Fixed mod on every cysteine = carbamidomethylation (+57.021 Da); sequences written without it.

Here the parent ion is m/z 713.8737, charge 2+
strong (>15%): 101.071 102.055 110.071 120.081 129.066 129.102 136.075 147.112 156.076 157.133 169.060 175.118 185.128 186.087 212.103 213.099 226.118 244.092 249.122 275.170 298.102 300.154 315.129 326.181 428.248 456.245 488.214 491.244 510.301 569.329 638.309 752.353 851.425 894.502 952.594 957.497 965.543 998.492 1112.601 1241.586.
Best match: GQEFAPTSVAIIGH
Probability: 99%
PTMs: none
Chemical formula: C64H99N17O20
Intensity explained: 45%
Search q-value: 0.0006
Organism: Mus musculus
Peptide ends: one end was not made by the enzyme
Stretches of unproven order: G1-Q2, P6-V9, A10-I11
Labelled peaks: b2+ 186.087; y9+ 894.502; imm F 120.081; b3+ 315.129; b2-NH3+ 169.060; internal PTSVAI 569.329; y3+ 326.181; imm H 110.071; internal PTSVA 456.245; imm Q 101.071; y1+ 156.076; y2+ 213.099; b3-NH3+ 298.102; y10+ 965.543; imm E 102.055; y5+ 510.301; y11+ 1112.601

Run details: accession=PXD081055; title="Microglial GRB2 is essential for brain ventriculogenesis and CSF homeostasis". organism=Mus musculus. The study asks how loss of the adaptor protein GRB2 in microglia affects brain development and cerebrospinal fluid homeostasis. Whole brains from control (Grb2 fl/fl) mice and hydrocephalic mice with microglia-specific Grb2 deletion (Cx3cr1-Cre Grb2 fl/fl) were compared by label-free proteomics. Conditions of this sample: material: whole brain; genotype: wild type (Grb2 fl/fl control). Digested with trypsin. Spectra from Q Exactive Plus, fragmentation method HCD.